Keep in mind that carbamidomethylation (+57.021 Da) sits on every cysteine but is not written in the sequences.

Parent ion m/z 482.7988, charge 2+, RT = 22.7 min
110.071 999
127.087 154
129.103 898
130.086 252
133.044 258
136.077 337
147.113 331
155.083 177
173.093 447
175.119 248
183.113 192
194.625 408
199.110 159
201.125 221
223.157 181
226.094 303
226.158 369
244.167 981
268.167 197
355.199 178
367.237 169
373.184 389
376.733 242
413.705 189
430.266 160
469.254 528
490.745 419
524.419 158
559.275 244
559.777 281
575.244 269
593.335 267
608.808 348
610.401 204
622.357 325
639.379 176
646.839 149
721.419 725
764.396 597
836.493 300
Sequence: KPEPAVVPK
How sure: 0.99
Mods: none; Formula: C45H77N11O12; Mass error: +8.0 ppm; Matched intensity: 39%; Backbone bonds with an ion: 6 of 8; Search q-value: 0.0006; Taxon: Pogona vitticeps; Precursor neutral mass: 963.583 Da; Residues the ladder does not order: P4-V6
Peak identities: 244.167 y2, 129.103 y1-18, 721.419 b7, 226.158 b2, 147.113 y1, 622.357 b6, 836.493 y8, 593.335 internal PEPAVV, 130.086 y1-17, 610.401 y6, 268.167 internal PAV, 355.199 b3, 367.237 internal PAVV

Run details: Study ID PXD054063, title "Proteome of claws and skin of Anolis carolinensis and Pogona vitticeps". The study covers Anolis carolinensis and Pogona vitticeps. Sample details: material: back skin. Enzyme: trypsin. Fragmentation by HCD; spectra measured on Orbitrap Exploris 480.